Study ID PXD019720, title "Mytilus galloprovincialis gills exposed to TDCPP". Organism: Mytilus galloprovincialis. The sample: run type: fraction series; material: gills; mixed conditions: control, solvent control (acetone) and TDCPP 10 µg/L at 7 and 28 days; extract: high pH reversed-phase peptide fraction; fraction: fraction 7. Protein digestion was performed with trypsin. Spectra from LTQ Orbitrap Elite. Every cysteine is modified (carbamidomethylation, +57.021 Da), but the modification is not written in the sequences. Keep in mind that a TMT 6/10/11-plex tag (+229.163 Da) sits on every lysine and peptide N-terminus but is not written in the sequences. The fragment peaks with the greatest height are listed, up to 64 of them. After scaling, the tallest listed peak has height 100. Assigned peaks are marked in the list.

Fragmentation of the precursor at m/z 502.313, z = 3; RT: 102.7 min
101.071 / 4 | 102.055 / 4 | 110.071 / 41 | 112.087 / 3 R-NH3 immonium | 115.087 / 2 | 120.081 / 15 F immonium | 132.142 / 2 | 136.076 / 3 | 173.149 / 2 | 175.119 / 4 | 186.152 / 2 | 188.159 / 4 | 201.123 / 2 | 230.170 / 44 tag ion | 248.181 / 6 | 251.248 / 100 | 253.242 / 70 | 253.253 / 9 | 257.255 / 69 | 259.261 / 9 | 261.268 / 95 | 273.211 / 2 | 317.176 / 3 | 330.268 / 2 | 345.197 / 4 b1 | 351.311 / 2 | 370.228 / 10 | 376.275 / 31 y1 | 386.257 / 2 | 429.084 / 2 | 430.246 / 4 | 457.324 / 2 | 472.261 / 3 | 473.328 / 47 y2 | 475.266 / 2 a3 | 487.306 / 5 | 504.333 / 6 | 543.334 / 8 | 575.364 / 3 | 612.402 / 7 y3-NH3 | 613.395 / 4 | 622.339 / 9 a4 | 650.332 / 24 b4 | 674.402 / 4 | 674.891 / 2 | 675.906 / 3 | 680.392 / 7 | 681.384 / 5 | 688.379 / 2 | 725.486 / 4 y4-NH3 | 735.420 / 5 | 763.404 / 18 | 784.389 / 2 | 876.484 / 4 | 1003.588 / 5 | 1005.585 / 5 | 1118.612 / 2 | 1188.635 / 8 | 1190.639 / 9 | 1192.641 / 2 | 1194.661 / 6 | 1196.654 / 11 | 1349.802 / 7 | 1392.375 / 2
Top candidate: DGTFLIRPK - 99%
Chemical formula: C64[13C]8H119N15[15N]2O17
Monoisotopic mass: 1503.9179 Da
Share of listed intensity explained: 24%
Bonds covered: 4 of 8
From protein: Phosphoinositide-3-kinase, regulatory subunit (MGAL_10B072338, A0A8B6DN75)
Precursor neutral mass: 1503.917 Da
Order taken from the database: G2-F4, L5-R7